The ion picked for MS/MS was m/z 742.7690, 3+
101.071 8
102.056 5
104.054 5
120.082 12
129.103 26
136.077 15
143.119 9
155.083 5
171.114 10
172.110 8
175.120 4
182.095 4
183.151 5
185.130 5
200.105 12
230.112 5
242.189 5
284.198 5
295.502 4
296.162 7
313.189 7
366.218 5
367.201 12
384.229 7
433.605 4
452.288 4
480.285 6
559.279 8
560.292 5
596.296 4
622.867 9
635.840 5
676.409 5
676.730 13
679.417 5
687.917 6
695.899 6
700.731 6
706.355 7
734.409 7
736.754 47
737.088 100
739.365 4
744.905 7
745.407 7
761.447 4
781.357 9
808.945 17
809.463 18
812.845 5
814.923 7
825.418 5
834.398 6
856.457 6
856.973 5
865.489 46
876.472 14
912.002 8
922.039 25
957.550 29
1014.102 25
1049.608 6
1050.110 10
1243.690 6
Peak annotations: a1 101.07; Imm-E 102.06; Imm-F 120.08; LG-CO internal 143.12; LG internal 171.11; a2 172.11; y1 175.12; b2-H2O 182.10; AL internal 185.13; b2 200.11; LK internal 242.19; LGL internal 284.20; b3-NH3 296.16; b3 313.19; b4-H2O 366.22; b4-NH3 367.20; b4 384.23; b5-NH3 480.29; y5 559.28; y11++ 622.87; b13-NH3++ 695.90; y6 706.36; prec-H2O+++ 736.75; prec-NH3+++ 737.09; y13++ 744.91; y13++ M+1 745.41; y14++ 808.95; y15-NH3++ 856.97; y15++ 865.49; y8 876.47; y16++ 922.04; y17++ 957.55; y18++ 1014.10; y19++ 1049.61; y19++ M+1 1050.11
Best match: QALAILKEDRVLGLFPEGTR
Confidence: very likely
Runners-up: none found
Molecular formula: C100H168N28O29
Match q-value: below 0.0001
Order not fixed by the main ion series: E8-D9, R10-L12, G13-L14, P16-T19

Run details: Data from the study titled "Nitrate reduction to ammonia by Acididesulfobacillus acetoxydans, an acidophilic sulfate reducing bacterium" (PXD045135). Sample source (organism): Acididesulfobacillus acetoxydans. Conditions of this sample: strain: DSM 29876; material: cells; medium: anoxic basal medium with glycerol and yeast extract; time: mid-exponential phase; treatment: sulfate as electron acceptor (20 mM sulfate). Protein digestion was performed with trypsin. Spectra were recorded on Orbitrap Exploris 480 using HCD fragmentation.